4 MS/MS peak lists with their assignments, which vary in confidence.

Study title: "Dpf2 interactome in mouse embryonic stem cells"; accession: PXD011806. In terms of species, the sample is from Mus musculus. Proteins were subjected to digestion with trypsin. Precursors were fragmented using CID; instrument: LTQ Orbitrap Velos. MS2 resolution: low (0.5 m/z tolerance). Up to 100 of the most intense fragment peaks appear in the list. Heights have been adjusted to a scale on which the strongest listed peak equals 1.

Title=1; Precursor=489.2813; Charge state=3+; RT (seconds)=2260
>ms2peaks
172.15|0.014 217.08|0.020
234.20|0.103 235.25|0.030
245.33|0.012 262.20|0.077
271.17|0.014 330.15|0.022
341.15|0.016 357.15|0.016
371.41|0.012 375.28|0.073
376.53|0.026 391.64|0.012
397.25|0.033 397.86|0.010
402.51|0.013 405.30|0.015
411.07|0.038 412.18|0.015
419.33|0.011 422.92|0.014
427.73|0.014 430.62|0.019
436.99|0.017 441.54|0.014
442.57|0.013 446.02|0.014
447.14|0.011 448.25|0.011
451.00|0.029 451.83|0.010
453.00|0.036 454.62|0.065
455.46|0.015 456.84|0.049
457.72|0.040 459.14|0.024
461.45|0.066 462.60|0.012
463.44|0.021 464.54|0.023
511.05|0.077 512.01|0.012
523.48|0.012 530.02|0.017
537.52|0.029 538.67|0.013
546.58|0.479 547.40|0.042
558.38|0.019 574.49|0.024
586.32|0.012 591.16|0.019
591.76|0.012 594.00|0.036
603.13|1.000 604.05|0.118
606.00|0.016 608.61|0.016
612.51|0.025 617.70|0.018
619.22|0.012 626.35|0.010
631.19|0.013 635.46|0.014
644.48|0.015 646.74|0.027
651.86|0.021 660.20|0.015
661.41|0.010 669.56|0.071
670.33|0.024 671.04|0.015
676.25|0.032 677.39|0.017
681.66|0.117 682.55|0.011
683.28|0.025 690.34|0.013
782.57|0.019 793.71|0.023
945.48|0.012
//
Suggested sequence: RKLVDLDHNLSR [95%]
Elemental formula: C62H108N22O19
Precursor mass error: +4.1 ppm
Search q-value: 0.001
Annotated peaks: y2 (262.20), y3 (375.28), b9^2 (546.58), b10^2 (603.13), b5 (612.51)

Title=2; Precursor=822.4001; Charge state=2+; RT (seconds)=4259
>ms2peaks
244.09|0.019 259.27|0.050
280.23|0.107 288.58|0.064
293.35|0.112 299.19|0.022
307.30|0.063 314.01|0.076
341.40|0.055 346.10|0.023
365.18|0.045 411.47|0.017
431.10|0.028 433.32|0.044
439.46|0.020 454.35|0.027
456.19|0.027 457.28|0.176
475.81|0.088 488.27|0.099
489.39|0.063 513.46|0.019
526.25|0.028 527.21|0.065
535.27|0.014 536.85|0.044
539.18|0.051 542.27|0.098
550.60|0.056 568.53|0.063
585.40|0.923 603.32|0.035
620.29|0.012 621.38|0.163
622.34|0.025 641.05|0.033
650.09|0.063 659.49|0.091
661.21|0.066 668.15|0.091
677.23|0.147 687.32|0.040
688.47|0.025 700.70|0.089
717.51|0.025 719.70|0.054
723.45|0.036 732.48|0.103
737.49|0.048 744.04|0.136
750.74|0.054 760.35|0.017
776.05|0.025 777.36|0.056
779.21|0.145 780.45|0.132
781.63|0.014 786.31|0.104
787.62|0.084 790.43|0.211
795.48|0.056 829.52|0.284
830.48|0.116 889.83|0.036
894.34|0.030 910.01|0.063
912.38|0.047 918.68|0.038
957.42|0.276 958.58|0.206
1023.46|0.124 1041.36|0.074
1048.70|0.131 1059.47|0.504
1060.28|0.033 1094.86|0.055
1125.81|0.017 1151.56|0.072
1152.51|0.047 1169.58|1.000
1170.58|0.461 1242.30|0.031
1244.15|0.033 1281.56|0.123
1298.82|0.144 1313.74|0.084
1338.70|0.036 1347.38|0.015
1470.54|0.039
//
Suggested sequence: DTEEPDQPFPSLLR [99%]
Elemental formula: C72H110N18O26
Precursor mass error: +1.1 ppm
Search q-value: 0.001
Annotated peaks: b3 (346.10), b4-18 (457.28), y4 (488.27), y9^2 (536.85), y5 (585.40), b6 (687.32), y6 (732.48), y7 (829.52), y7 M+1 (830.48), b8-18 (894.34), b8 (912.38), b9-18 (1041.36), b9 (1059.47), b9 M+1 (1060.28), y10-18 (1151.56), y10-18 M+1 (1152.51), y10 (1169.58), y10 M+1 (1170.58), y11 (1298.82), b12-18 (1338.70)

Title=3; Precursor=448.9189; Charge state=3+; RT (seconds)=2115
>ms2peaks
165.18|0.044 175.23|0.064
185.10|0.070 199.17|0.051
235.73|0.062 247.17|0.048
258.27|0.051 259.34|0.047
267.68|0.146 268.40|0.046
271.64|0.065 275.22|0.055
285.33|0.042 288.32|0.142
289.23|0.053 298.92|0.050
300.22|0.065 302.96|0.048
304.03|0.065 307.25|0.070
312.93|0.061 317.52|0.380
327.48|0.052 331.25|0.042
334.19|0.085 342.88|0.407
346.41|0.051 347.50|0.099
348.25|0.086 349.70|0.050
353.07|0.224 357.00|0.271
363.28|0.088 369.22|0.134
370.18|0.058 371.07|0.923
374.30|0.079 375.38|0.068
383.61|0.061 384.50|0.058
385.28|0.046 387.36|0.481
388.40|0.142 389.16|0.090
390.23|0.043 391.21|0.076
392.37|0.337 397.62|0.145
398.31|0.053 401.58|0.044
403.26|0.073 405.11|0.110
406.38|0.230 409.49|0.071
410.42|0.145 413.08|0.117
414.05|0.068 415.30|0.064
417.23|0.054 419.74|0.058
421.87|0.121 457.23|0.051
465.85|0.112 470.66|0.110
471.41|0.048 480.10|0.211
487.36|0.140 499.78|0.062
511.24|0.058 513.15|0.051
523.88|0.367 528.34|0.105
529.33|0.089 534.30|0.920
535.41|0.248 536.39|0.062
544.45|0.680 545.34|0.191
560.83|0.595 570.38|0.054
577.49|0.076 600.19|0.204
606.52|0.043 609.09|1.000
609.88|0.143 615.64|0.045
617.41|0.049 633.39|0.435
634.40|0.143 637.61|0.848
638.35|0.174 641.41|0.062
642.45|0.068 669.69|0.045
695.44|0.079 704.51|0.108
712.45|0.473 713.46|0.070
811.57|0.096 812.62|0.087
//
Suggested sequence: AGENRLAVM[+15.9949]VLR [99%]
Elemental formula: C56H101N19O17S
Precursor mass error: +0.4 ppm
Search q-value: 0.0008
Annotated peaks: y1 (175.23), b3 (258.27), y4^2 (267.68), y2 (288.32), y5^2 (317.52), y6^2 (353.07), b7^2 (357.00), y3-18 (369.22), y3 (387.36), y3 M+1 (388.40), b8^2 or y10^3 (406.38), b9^2 (480.10), y8^2 (487.36), b5 (528.34), y4 (534.30), y4 M+1 (535.41), y9^2 (544.45), y10^2 (609.09), y5 (633.39), y5 M+1 (634.40), y11^2 (637.61), b6 (641.41), y6 (704.51), b7 (712.45), b7 M+1 (713.46), b8 (811.57)

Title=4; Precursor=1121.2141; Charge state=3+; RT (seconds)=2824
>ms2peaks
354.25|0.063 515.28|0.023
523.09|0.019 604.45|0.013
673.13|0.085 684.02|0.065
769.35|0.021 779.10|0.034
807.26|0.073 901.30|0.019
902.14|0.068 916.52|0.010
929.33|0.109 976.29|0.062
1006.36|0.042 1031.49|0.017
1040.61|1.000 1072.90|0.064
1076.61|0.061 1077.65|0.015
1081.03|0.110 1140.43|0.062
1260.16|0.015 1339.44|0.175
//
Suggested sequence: none found